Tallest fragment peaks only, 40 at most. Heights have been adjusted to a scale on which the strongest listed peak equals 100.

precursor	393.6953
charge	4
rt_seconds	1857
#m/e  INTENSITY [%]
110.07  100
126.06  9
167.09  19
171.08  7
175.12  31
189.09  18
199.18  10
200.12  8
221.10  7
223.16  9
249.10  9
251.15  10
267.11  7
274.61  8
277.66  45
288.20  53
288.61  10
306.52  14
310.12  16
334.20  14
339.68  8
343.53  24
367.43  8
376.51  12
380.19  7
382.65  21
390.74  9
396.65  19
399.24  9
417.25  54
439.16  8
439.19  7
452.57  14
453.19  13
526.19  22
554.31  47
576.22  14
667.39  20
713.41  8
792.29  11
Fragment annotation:
* 110.07 = immonium H
* 417.25 = y3
* 288.20 = y2
* 554.31 = y4
* 277.66 = y4 2+
* 175.12 = y1
* 526.19 = b4
* 667.39 = y5
* 396.65 = b6 2+
* 334.20 = y5 2+
* 306.52 = y7 3+
* 453.19 = b7 2+
* 792.29 = b6
* 251.15 = int HL
* 249.10 = int EH-H2O
* 223.16 = int HL-CO
* 399.24 = y3-H2O
* 390.74 = y6 2+
* 200.12 = y3-H2O 2+
* 267.11 = int EH
* 380.19 = int EHL
Interpretation: [+57.0215]-SEHDEHLIHEIR
Confidence: outside chance
Also possible: SEH[+57.0215]DEHLIHEIR (outside chance); SE[+57.0215]HDEHLIHEIR (outside chance); SEHDEH[+57.0215]LIHEIR (outside chance)
Too few site-determining ions to place the modification firmly.
Precursor neutral mass: 1570.752 Da

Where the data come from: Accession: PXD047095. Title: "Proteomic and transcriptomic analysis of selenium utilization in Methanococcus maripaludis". The sample under study is from Methanococcus maripaludis. Recorded for this sample: strain: JJ (DSM 2067); genome: CP026606; material: cells; medium: McSe medium. Enzymatic digestion was performed using trypsin. The mass spectrometer used was Q Exactive, with HCD as the fragmentation method.